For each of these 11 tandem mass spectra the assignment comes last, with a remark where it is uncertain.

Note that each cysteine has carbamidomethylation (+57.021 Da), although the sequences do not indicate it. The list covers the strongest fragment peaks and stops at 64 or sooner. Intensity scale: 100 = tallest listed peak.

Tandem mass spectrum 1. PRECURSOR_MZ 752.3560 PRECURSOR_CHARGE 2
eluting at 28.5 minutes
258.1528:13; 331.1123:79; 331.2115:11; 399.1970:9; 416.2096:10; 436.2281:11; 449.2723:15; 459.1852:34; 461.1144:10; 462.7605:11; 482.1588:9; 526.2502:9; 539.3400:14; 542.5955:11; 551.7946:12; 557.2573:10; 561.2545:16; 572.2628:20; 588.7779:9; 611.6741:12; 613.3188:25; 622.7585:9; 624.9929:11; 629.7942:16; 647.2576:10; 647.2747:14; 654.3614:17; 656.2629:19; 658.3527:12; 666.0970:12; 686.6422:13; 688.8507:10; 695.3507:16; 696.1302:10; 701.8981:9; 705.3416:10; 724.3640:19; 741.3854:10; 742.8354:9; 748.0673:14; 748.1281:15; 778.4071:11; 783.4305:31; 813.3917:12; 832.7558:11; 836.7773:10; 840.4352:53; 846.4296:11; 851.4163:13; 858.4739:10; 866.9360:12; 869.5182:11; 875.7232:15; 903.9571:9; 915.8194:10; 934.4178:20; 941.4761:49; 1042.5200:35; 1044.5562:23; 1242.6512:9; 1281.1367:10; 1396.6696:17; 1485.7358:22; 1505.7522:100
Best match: CTSITTGEDGPIPR (prob. 90%)
Order taken from the database: C1-T2, S3-I4, G7-E8, G10-R14
Marked peaks: 331.1123 [b3-H2O]; 539.3400 [y5]; 613.3188 [y12-NH3^2+]; 654.3614 [y6]; 840.4352 [y8]; 941.4761 [y9]; 1042.5200 [y10]; 1242.6512 [y12]

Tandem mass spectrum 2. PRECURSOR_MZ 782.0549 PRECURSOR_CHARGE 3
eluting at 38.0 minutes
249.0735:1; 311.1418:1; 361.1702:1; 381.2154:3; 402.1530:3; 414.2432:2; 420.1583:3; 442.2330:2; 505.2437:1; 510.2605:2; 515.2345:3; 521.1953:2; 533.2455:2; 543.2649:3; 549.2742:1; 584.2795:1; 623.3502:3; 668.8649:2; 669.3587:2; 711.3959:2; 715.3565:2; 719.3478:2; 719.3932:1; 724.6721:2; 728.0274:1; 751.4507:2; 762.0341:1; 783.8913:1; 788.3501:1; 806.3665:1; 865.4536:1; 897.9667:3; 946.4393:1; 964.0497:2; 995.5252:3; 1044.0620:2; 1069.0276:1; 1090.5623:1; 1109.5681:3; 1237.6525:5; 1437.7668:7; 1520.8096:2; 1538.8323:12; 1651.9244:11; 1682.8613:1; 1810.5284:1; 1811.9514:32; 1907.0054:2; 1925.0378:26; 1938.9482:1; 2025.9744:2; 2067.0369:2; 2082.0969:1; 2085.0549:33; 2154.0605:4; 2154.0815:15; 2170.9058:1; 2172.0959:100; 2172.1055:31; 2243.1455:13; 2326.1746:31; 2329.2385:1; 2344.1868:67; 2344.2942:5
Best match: TASCLCLTTVKNEDKLEFSK (prob. 99%)
Order taken from the database: E13-D14, F18-K20
Marked peaks: 381.2154 [y3]; 402.1530 [b4-H2O]; 420.1583 [b4]; 510.2605 [y4]; 515.2345 [b5-H2O]; 521.1953 [SCLC internal]; 533.2455 [b5]; 623.3502 [y5]; 668.8649 [y11^2+]; 719.3932 [y12^2+]; 751.4507 [y6]; 788.3501 [b7-H2O]; 806.3665 [b7]; 897.9667 [y15-NH3^2+]; 995.5252 [y8]; 1109.5681 [y9]; 1237.6525 [y10]; 1437.7668 [y12]; 1520.8096 [y13-H2O]; 1538.8323 [y13]; 1651.9244 [y14]; 1811.9514 [y15]; 1907.0054 [y16-H2O]; 1925.0378 [y16]; 2067.0369 [y17-H2O]; 2085.0549 [y17]; 2154.0605 [y18-H2O]; 2172.0959 [y18]; 2243.1455 [y19]; 2344.1868 [prec]

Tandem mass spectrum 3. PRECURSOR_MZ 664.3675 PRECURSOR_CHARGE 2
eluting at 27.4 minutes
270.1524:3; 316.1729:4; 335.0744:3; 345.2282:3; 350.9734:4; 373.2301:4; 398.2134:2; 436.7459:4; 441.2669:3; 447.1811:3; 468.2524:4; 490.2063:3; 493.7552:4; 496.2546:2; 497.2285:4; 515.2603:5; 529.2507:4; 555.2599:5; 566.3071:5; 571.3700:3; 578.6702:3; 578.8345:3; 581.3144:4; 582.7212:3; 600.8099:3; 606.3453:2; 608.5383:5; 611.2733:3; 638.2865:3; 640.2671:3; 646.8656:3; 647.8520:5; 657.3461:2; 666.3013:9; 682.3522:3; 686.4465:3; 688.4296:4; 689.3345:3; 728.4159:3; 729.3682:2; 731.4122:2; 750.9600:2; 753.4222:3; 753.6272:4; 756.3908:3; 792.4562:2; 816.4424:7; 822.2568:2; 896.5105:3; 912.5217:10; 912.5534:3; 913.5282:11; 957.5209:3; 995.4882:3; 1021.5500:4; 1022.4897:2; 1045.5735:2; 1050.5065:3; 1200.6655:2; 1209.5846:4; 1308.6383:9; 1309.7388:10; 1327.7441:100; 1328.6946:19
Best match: KDATPEEVLVAR (prob. 60%)
Marked peaks: 345.2282 [y3]; 912.5217 [y8]; 913.5282 [y8 isotope]

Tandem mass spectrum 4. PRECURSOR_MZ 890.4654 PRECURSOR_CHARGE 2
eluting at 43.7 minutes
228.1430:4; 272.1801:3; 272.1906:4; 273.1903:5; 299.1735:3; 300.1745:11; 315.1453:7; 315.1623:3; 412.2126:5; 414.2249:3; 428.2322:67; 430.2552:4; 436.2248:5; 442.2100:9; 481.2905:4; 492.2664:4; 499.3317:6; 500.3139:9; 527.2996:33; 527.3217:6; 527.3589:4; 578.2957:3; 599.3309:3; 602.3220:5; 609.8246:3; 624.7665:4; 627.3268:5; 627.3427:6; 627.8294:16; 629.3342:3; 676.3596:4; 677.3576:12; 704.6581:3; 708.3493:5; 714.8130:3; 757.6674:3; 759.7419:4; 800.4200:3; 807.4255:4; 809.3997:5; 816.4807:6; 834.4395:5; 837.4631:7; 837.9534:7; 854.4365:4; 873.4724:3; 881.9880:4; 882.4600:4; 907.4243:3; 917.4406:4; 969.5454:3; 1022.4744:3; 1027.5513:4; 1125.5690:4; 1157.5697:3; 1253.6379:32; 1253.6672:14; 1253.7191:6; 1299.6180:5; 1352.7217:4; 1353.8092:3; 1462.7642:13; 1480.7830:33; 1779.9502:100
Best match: LWQVPETLHEEALSK (prob. 90%)
Order taken from the database: L1-W2, P5-E6, L8-H9, E10-K15
Marked peaks: 272.1801 [a2]; 300.1745 [b2]; 428.2322 [b3]; 527.2996 [b4]; 578.2957 [PETLH internal]; 627.3268 [y11^2+]; 676.3596 [y6]; 708.3493 [b12-H2O^2+]; 854.4365 [b7]; 1027.5513 [y9]; 1253.6379 [y11]; 1352.7217 [y12]; 1462.7642 [y13-H2O]; 1480.7830 [y13]; 1779.9502 [prec]

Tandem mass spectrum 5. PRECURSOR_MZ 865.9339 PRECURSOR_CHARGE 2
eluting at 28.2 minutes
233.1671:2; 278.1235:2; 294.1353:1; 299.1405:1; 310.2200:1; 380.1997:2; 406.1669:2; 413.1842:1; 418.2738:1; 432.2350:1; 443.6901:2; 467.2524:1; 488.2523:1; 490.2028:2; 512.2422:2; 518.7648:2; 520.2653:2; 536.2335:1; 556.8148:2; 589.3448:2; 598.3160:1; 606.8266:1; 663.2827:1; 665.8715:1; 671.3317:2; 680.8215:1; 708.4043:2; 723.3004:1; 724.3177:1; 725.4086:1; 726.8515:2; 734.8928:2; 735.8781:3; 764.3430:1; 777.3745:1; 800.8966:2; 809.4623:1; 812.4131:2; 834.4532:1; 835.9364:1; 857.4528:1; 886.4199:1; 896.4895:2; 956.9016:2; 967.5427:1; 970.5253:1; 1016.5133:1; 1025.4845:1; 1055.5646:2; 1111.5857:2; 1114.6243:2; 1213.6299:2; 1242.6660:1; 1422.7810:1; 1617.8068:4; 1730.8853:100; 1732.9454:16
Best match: IFEETGSASTYKEIR (prob. 90%)
Order taken from the database: G6-S7, Y11-R15
Marked peaks: 233.1671 [a2]; 518.7648 [y9-H2O^2+]; 598.3160 [y11-NH3^2+]; 606.8266 [y11^2+]; 671.3317 [y12^2+]; 708.4043 [y5]; 726.8515 [y13-H2O^2+]; 735.8781 [y13^2+]; 764.3430 [b7]; 800.8966 [y14-NH3^2+]; 809.4623 [y6]; 896.4895 [y7]; 967.5427 [y8]; 1111.5857 [y10]; 1617.8068 [y14]; 1730.8853 [prec]

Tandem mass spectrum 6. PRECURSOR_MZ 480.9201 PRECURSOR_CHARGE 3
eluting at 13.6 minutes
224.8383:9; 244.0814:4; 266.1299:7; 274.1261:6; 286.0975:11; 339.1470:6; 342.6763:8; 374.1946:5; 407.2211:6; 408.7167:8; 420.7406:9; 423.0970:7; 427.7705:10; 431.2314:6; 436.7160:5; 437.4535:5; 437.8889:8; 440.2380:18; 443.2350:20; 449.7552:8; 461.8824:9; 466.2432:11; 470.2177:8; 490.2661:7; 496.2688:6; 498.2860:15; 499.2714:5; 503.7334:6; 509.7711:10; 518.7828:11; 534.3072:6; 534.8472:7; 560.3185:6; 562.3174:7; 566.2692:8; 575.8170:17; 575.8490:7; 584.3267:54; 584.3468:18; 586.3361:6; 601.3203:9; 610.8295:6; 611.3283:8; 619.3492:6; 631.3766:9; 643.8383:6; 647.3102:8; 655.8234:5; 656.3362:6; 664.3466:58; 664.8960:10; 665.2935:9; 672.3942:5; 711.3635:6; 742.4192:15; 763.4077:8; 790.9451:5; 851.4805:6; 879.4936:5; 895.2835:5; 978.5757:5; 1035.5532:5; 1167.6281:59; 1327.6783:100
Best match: ICTAVHSNLNRR (prob. 90%)
Order taken from the database: T3-A4, V5-S7, N8-R12
Marked peaks: 274.1261 [b2]; 339.1470 [HSN internal]; 440.2380 [y7-NH3^2+]; 498.2860 [y8^2+]; 575.8170 [y10-NH3^2+]; 584.3267 [y10^2+]; 655.8234 [y11-NH3^2+]; 664.3466 [y11^2+]; 672.3942 [y5]; 1167.6281 [y10]; 1327.6783 [y11]

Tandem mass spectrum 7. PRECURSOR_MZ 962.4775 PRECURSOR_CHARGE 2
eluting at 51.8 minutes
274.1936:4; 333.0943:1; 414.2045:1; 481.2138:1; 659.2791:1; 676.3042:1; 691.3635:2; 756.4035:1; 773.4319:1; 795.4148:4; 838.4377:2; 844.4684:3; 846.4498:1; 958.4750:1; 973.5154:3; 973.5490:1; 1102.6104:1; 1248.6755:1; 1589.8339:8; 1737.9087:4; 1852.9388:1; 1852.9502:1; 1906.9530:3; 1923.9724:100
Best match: ADVENFFKEAGEVVDVR (prob. 90%)
Order taken from the database: V3-F6, F7-K8, G11-D15, V16-R17
Marked peaks: 274.1936 [y2]; 659.2791 [b6-NH3]; 676.3042 [b6]; 756.4035 [y7-NH3]; 773.4319 [y7]; 844.4684 [y8]; 973.5154 [y9]; 1248.6755 [y11]; 1737.9087 [y15]; 1852.9388 [y16]; 1923.9724 [prec]

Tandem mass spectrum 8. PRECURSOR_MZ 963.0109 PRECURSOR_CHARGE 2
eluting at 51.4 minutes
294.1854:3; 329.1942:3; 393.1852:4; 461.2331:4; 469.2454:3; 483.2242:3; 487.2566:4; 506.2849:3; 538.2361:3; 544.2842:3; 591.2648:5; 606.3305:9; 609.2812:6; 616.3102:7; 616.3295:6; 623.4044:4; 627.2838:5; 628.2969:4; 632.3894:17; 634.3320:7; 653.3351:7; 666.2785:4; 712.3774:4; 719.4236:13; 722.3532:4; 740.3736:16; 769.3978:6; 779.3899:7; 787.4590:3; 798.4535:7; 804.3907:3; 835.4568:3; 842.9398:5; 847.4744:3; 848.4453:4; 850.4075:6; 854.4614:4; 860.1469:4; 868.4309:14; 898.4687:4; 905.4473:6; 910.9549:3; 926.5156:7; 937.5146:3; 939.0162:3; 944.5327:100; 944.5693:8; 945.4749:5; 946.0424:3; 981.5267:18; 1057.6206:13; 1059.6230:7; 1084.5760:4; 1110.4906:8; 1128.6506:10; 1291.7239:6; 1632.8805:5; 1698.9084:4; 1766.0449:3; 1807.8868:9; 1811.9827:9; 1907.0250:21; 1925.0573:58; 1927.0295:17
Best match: IQSGTFYALPQSPQLFK (prob. 90%)
Order taken from the database: I1-T5, P13-L15, F16-K17
Marked peaks: 294.1854 [y2]; 393.1852 [SGTF internal]; 469.2454 [b5-H2O]; 487.2566 [b5]; 606.3305 [a6]; 616.3102 [b6-H2O]; 632.3894 [y5]; 634.3320 [b6]; 719.4236 [y6]; 779.3899 [b7-H2O]; 847.4744 [y7]; 868.4309 [b8]; 926.5156 [y8-H2O]; 944.5327 [y8]; 981.5267 [b9]; 1057.6206 [y9]; 1128.6506 [y10]; 1291.7239 [y11]

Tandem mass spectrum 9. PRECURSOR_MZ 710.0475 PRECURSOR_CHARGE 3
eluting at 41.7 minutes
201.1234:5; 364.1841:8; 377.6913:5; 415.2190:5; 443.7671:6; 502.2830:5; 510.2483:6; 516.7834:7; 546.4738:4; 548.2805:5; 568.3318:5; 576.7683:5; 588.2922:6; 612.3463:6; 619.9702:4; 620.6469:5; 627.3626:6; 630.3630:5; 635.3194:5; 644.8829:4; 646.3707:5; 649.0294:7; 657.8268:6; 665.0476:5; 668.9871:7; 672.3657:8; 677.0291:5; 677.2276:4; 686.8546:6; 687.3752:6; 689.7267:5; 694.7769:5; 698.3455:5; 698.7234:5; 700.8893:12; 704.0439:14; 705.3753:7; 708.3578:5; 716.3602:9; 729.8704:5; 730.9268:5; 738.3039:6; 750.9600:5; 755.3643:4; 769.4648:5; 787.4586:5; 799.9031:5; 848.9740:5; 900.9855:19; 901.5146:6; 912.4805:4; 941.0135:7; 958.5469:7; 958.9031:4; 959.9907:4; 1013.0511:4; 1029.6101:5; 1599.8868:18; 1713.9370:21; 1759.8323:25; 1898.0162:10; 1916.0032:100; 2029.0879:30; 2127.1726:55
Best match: VLDSNTVQEQKLQDEILR (prob. 90%)
Order taken from the database: T6-D14, E15-R18
Marked peaks: 415.2190 [b4]; 627.3626 [y5-H2O]; 677.0291 [y17^3+]; 704.0439 [prec-H2O^3+]; 799.9031 [b14^2+]; 900.9855 [y15^2+]; 912.4805 [b16-NH3^2+]; 1599.8868 [y13]; 1713.9370 [y14]; 1898.0162 [y16-H2O]; 1916.0032 [y16]; 2029.0879 [y17]

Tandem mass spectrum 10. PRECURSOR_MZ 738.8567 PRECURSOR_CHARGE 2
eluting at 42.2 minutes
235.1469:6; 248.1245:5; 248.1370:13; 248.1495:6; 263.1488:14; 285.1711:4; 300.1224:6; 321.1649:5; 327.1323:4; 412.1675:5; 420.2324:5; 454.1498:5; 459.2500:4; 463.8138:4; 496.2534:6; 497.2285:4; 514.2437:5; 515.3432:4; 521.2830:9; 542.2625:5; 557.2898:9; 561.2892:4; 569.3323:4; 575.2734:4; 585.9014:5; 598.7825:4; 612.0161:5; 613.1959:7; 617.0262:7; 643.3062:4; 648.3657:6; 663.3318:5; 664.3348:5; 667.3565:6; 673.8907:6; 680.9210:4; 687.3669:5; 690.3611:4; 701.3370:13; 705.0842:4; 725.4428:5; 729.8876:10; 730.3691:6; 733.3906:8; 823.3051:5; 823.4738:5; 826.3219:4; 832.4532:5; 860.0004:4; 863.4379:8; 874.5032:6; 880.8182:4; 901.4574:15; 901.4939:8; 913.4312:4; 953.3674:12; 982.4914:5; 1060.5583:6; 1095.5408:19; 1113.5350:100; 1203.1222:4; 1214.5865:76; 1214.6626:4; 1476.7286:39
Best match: YVTPDSLAEYYR (prob. 90%)
Order taken from the database: Y1-V2, P4-D5, S6-L7, A8-R12
Marked peaks: 235.1469 [a2]; 598.7825 [y10-H2O^2+]; 701.3370 [y5]; 901.4574 [y7]; 1113.5350 [y9]; 1214.5865 [y10]

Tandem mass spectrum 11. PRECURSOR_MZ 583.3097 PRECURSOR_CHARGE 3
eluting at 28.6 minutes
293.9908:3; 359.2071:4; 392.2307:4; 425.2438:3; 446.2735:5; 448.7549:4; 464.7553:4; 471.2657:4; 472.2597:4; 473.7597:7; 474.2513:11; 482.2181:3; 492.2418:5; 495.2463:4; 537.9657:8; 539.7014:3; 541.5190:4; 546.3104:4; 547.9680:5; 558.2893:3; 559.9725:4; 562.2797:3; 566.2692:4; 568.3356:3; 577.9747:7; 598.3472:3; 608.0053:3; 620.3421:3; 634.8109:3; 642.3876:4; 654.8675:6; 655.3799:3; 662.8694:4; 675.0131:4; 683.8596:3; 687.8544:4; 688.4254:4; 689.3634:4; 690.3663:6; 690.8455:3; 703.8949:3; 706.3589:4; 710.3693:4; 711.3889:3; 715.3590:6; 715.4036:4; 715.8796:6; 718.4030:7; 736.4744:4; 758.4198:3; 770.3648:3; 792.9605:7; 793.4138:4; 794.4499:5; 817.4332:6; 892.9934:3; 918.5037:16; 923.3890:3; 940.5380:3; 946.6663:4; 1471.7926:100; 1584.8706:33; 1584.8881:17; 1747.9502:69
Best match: YIYNRVHLENATVR (prob. 90%)
Order taken from the database: N4-R5, V6-L8, E9-N10, A11-R14
Marked peaks: 446.2735 [y4]; 654.8675 [y11^2+]; 689.3634 [y6]; 710.3693 [b5]; 1471.7926 [y12]; 1584.8706 [y13]; 1747.9502 [prec]

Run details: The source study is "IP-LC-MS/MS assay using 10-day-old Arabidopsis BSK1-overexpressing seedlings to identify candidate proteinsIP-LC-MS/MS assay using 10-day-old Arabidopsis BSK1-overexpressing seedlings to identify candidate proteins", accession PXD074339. Species of origin: Arabidopsis thaliana. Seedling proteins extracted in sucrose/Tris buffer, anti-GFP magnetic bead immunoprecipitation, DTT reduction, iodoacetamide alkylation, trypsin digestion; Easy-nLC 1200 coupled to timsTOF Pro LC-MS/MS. Experimental condition: material: seedlings; time: 10 days; extract: anti-GFP immunoprecipitation. Proteolytic enzyme: trypsin. Which instrument and fragmentation? timsTOF Pro and CID.